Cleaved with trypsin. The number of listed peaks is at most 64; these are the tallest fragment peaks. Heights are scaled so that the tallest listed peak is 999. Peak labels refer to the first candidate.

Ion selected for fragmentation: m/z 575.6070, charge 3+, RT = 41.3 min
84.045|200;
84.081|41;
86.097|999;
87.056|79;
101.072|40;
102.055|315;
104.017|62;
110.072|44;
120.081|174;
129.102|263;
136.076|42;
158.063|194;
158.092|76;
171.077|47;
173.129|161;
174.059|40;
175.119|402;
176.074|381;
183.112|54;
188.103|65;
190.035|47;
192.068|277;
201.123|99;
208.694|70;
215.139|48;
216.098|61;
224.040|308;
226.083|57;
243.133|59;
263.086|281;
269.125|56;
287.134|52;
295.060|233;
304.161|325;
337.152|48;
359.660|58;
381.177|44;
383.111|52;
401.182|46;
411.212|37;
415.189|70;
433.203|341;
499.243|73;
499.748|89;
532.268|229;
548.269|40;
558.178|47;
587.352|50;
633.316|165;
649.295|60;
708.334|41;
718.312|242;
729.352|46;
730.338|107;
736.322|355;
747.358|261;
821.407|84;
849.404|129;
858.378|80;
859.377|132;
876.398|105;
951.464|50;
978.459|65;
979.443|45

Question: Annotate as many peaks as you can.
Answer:
m/z 175.119: y1 +R
m/z 304.161: y2 +E
m/z 433.203: y3 +E
m/z 532.268: y4 +V
m/z 633.316: y5 +T
m/z 747.358: y6 +N
m/z 876.398: y7 +E
m/z 401.182: b3 +ERD
m/z 649.295: b5 +FT
m/z 736.322: b6 +S
m/z 849.404: b7 +L
m/z 978.459: b8 +E
m/z 158.092: y1-NH3
m/z 287.134: y2-NH3
m/z 415.189: y3-H2O
m/z 729.352: y6-H2O
m/z 730.338: y6-NH3
m/z 859.377: y7-NH3
m/z 269.125: b2-NH3
m/z 718.312: b6-H2O
m/z 359.660: b6-H2O++
m/z 102.055: a1
m/z 821.407: a7
m/z 173.129: internal SL-CO
m/z 183.112: internal SL-H2O
m/z 188.103: internal NT-CO
m/z 201.123: internal SL
m/z 215.139: internal LE-CO
m/z 216.098: internal NT
m/z 243.133: internal LE
m/z 84.045: imm(E-H2O)
m/z 86.097: imm(L/I)
m/z 87.056: imm(N)
m/z 120.081: imm(F)

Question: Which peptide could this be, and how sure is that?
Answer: {"ERDFTSLENTVEER": "near certain"}

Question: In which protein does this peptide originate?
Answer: Cytoskeleton-associated protein 4 (Ckap4, Q8BMK4), residues 206 to 219.

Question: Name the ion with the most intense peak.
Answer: m/z 86.097 is labelled imm(L/I), which refers to the immonium ion of leucine or isoleucine.